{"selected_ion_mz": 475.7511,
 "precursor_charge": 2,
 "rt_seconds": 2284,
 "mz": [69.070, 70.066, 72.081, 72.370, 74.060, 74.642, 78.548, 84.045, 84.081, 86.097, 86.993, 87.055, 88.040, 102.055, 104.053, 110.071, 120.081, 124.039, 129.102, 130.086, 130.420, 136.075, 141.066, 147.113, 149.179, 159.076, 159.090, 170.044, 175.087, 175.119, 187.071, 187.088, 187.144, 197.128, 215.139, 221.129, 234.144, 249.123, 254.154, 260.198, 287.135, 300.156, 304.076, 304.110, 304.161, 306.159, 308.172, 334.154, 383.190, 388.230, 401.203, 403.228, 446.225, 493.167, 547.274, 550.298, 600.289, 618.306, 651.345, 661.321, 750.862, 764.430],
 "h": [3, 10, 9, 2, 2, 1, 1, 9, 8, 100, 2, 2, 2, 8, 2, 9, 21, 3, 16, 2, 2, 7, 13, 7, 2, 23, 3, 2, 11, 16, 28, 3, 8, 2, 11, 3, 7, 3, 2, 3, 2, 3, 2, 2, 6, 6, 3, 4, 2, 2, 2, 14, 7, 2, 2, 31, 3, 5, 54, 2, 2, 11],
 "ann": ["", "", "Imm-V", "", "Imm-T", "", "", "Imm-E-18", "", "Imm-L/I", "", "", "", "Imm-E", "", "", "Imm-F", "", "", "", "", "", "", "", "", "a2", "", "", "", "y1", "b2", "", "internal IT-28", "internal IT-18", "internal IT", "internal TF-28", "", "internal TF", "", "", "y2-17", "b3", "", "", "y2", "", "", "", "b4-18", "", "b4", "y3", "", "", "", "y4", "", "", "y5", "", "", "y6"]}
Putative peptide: GEITFVER
Probability correct: 99%
Formula: C42H67N11O14
Calculated mass: 949.4869 Da
Error: +0.8 ppm
Intensity explained: 69%
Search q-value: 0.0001
Source protein: Fructose-bisphosphate aldolase (CJ263_13730, A0A223V7B9)
Position in protein: 334-341

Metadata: Material from Maribacter sp. MAR_2009_72 was analysed. Experimental condition: strain: MAR_2009_72 (DSM 29384); material: cells; medium: HaHa_100V with 0.3 g/L casamino acids; treatment: galactose; dose: 2 g/L; time: harvest at OD600 0.25. Cleaved with trypsin. Mass spectrometer: Q Exactive HF. Fragmentation method: HCD.